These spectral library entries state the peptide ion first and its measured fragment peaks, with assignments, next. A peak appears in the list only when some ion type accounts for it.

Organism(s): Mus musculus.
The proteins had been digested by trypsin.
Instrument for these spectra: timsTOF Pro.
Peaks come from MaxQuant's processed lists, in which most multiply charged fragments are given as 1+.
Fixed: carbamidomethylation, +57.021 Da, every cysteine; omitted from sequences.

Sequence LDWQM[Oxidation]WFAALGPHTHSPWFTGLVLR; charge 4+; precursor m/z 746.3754
387.270/1533 y3
557.376/7097 y5
658.423/9999 y6
690.290/2836 b5
805.492/6486 y7
876.366/974 b6
1088.625/4182 y9
1647.877/3400 y14
1704.894/5520 y15
1876.847/1378 b16-H2O
1889.013/4802 y17
1960.056/6247 y18
2107.128/3474 y19
2293.207/1050 y20
2550.273/3023 y22-H2O
2568.295/2661 y22
2754.364/6082 y23
2869.393/1226 y24
ID confidence: 99%